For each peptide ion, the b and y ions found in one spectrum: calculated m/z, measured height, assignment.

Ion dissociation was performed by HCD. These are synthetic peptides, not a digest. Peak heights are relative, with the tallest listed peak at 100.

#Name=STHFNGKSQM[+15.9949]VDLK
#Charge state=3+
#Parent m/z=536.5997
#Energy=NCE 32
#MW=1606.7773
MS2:
147.11 = 45 (y1+) | 189.09 = 9 (b2+) | 260.20 = 100 (y2+) | 326.15 = 28 (b3+) | 375.22 = 5 (y3+) | 430.21 = 4 (b8++) | 473.21 = 8 (b4+) | 494.24 = 4 (b9++) | 511.27 = 3 (y9++) | 567.75 = 4 (b10++)
568.29 = 8 (y10++) | 587.26 = 6 (b5+) | 617.29 = 4 (b11++) | 621.33 = 9 (y5+) | 641.83 = 19 (y11++) | 644.28 = 5 (b6+) | 674.80 = 27 (b12++) | 710.36 = 10 (y12++) | 749.39 = 5 (y6+) | 836.42 = 13 (y7+)
987.46 = 2 (b9+) | 1021.53 = 3 (y9+)

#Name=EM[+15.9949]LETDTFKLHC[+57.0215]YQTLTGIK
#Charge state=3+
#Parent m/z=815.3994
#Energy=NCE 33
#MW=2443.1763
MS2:
147.11 = 49 (y1+) | 260.20 = 6 (y2+) | 277.09 = 75 (b2+) | 317.22 = 36 (y3+) | 390.17 = 8 (b3+) | 418.27 = 41 (y4+) | 531.35 = 12 (y5+) | 610.81 = 23 (y10++) | 632.40 = 24 (y6+) | 731.40 = 47 (y12++)
760.46 = 11 (y7+) | 804.93 = 22 (y13++) | 855.46 = 48 (y14++) | 912.97 = 28 (y15++) | 923.52 = 29 (y8+) | 963.49 = 100 (y16++) | 1028.01 = 49 (y17++) | 1064.49 = 11 (b17++) | 1083.55 = 64 (y9+) | 1084.56 = 84 (y18++)
1220.61 = 62 (y10+) | 1333.69 = 35 (y11+)

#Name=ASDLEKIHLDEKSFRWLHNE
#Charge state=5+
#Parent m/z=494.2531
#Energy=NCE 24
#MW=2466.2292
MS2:
148.06 = 24 (y1+) | 159.08 = 23 (b2+) | 262.10 = 10 (y2+) | 274.10 = 5 (b3+) | 363.51 = 1 (y8+++) | 387.19 = 1 (b4+) | 399.16 = 1 (y3+) | 406.21 = 4 (y9+++) | 447.74 = 3 (b8++) | 449.23 = 97 (y10+++)
460.58 = 2 (b12+++) | 525.26 = 7 (y12+++) | 544.77 = 10 (y8++) | 561.79 = 100 (b10++) | 570.95 = 9 (y13+++) | 608.64 = 5 (y14+++) | 608.81 = 2 (y9++) | 651.34 = 5 (y15+++) | 673.34 = 2 (y10++) | 694.36 = 11 (y16+++)
730.85 = 4 (y11++) | 732.05 = 5 (y17+++) | 736.05 = 2 (b18+++) | 787.39 = 2 (y12++)

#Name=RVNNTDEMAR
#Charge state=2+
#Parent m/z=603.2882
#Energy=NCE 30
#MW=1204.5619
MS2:
175.12 = 72 (y1+) | 256.18 = 5 (b2+) | 377.20 = 28 (y3+) | 506.24 = 100 (y4+) | 585.31 = 7 (b5+) | 700.34 = 70 (b6+) | 829.38 = 37 (b7+) | 836.36 = 51 (y7+) | 950.40 = 8 (y8+) | 960.42 = 24 (b8+)
1031.46 = 24 (b9+) | 1049.47 = 12 (y9+)

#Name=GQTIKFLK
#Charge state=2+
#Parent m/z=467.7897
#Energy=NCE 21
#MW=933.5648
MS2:
147.11 = 31 (y1+) | 186.09 = 58 (b2+) | 260.20 = 6 (y2+) | 287.14 = 15 (b3+) | 375.25 = 25 (y6++) | 400.22 = 6 (b4+) | 407.27 = 13 (y3+) | 439.28 = 6 (y7++) | 528.31 = 2 (b5+) | 535.36 = 16 (y4+)
648.44 = 23 (y5+) | 675.38 = 8 (b6+) | 749.49 = 100 (y6+) | 788.47 = 35 (b7+)

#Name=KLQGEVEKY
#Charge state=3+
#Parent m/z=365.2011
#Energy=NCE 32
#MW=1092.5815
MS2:
182.08 = 40 (y1+) | 185.63 = 17 (b3++) | 242.19 = 47 (b2+) | 310.18 = 100 (y2+) | 370.24 = 25 (b3+) | 427.27 = 35 (b4+) | 439.22 = 49 (y3+) | 538.29 = 37 (y4+) | 556.31 = 40 (b5+)

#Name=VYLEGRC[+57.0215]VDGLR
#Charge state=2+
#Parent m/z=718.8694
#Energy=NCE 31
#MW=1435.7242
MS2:
175.12 = 29 (y1+) | 263.14 = 21 (b2+) | 345.22 = 100 (y3+) | 376.22 = 3 (b3+) | 466.74 = 29 (y8++) | 718.39 = 56 (b6+) | 1092.51 = 89 (b9+) | 1149.54 = 4 (b10+) | 1262.62 = 10 (b11+)

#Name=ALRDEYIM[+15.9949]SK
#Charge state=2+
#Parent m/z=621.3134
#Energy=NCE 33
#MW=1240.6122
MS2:
147.11 = 53 (y1+) | 185.13 = 7 (b2+) | 234.14 = 84 (y2+) | 341.23 = 7 (b3+) | 374.68 = 6 (b6++) | 381.18 = 28 (y3+) | 431.23 = 11 (b7++) | 456.26 = 14 (b4+) | 585.30 = 31 (b5+) | 748.36 = 79 (b6+)
786.37 = 8 (y6+) | 861.45 = 100 (b7+) | 1008.48 = 39 (b8+) | 1095.51 = 16 (b9+)

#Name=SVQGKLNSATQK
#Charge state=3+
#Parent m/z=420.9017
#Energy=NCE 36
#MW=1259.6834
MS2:
147.11 = 94 (y1+) | 187.11 = 88 (b2+) | 275.17 = 39 (y2+) | 315.17 = 23 (b3+) | 376.22 = 84 (y3+) | 445.26 = 13 (y8++) | 447.26 = 28 (y4+) | 473.77 = 11 (y9++) | 534.29 = 68 (y5+) | 648.33 = 100 (y6+)
761.42 = 92 (y7+) | 889.51 = 12 (y8+) | 946.53 = 10 (y9+)